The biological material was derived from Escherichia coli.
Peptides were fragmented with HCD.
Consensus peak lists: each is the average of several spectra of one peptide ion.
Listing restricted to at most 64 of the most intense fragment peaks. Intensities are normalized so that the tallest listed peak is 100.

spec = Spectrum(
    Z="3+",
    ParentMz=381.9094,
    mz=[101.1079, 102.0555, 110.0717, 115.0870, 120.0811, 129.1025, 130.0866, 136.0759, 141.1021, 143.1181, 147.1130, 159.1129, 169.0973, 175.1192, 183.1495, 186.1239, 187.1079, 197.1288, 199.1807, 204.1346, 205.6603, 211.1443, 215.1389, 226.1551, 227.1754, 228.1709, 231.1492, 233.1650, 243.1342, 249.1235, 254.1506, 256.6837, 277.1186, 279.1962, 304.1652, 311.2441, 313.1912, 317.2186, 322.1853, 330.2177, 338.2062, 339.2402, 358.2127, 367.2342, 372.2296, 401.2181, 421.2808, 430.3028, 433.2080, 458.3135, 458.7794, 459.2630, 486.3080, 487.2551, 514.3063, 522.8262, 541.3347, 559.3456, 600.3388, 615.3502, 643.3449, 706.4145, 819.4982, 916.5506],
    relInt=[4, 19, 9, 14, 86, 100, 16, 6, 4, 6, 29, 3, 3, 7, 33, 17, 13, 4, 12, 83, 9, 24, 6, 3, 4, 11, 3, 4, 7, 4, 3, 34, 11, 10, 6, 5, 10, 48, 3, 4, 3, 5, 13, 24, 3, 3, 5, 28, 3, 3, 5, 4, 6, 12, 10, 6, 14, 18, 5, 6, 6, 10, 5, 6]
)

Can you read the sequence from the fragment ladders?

Precursor: m/z 381.9094; charge: 3+; neutral mass: 1142.706 Da.

y series | from C-terminus | start H2O + H+ (19.018):
y1 147.1130: +128.0952 = K
y2 204.1346: +57.0216 = G
y3 317.2186: +113.0840 = L/I
y4 430.3028: +113.0842 = L/I
y5 559.3456: +129.0428 = E
y6 706.4145: +147.0689 = F
y7 819.4982: +113.0837 = L/I
y8 916.5506: +97.0524 = P
The gap from the last y ion to the whole peptide (MH+) is 227.16, which corresponds to tentatively K + V, order unknown

Partial sequence: {227.16}PLFELLGK. Mass does not tell L from I, so L stands for either.

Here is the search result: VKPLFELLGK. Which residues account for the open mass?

The gap of 227.16 is VK, calculated 227.163.
The whole peptide comes to 1142.706 Da, against 1142.706 measured.

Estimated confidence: high
Fragment annotation: 147.1130: y1 +K; 204.1346: y2 +G; 317.2186: y3 +L; 159.1129: y3++; 430.3028: y4 +L; 559.3456: y5 +E; 706.4145: y6 +F; 819.4982: y7 +L; 916.5506: y8 +P; 458.7794: y8++; 522.8262: y9++ +K; 228.1709: b2 +VK; 129.1025: y1-H2O; 130.0866: y1-NH3; 186.1239: y2-H2O; 187.1079: y2-NH3; 541.3347: y5-H2O; 211.1443: b2-NH3; 421.2808: b4-NH3; 199.1807: internal LL-CO; 215.1389: internal EL-CO; 226.1551: internal KP; 227.1754: internal LL; 243.1342: internal EL; 249.1235: internal FE-CO; 277.1186: internal FE; 339.2402: internal KPL; 358.2127: internal PLF; 486.3080: internal KPLF; 487.2551: internal PLFE; 600.3388: internal PLFEL; 101.1079: imm(K); 102.0555: imm(E); 120.0811: imm(F)